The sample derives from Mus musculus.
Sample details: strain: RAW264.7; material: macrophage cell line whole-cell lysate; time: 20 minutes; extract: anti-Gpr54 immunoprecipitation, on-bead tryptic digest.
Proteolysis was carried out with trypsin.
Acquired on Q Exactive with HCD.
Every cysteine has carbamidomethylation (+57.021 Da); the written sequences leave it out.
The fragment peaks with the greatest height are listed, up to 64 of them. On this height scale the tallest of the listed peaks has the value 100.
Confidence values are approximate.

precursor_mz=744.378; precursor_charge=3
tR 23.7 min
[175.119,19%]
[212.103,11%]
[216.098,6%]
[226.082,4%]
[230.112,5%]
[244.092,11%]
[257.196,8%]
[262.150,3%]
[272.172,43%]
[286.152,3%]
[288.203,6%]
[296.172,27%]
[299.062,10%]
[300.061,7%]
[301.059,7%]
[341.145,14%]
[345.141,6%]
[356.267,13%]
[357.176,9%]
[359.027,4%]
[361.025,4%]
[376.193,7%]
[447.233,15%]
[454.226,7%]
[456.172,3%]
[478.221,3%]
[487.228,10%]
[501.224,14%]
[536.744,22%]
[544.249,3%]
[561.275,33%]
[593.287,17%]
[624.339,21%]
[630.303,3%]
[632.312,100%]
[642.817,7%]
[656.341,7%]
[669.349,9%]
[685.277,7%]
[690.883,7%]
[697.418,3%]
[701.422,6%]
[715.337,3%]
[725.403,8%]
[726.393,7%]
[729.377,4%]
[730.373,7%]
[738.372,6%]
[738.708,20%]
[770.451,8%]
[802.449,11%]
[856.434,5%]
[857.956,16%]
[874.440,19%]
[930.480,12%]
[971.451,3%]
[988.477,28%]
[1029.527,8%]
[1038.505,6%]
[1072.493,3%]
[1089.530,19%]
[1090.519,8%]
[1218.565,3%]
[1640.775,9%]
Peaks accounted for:
175.12,y(1)
272.17,y(2)
296.17,y(4) 2+
857.96,y(15) 2+
501.22,b(9) 2+
536.74,b(10) 2+
593.29,b(11) 2+
642.82,b(12) 2+
930.48,y(8)-NH3
738.37,p-H2O 3+
738.71,p-NH3 3+
357.18,int(AGID)
Best candidate: GTSDRPYSHALVAGIDRYPR [probable]
Modifications: none
Chemical formula: C97H151N31O30
Monoisotopic mass: 2230.1243 Da
Explained intensity: 29%
Bond coverage: 8 of 19
Protein's organism: Mus musculus
Neutral mass: 2230.112 Da
Specificity: one end was not made by the enzyme
Order not shown by the fragments: G1-R5, P6-H9, A13-D16, R17-Y18